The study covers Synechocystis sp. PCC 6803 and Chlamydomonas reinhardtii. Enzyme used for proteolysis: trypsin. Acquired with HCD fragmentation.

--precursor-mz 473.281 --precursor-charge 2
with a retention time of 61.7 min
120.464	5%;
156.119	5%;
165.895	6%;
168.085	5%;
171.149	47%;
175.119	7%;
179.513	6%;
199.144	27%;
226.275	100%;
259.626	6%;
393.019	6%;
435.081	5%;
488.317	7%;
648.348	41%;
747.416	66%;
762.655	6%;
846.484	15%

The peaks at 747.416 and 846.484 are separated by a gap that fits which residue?
Here the gap is 99.068, a match for valine (V) with its residue mass of 99.068.

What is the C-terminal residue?
Arginine, written R.

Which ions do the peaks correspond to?
175.119,y1
488.317,y4
648.348,y5
747.416,y6
846.484,y7
199.144,b2
171.149,a2

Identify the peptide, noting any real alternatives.
VVVC(cam)SLLR
Confidence in the match: 99%

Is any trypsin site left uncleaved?
It has none.

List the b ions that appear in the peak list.
b2.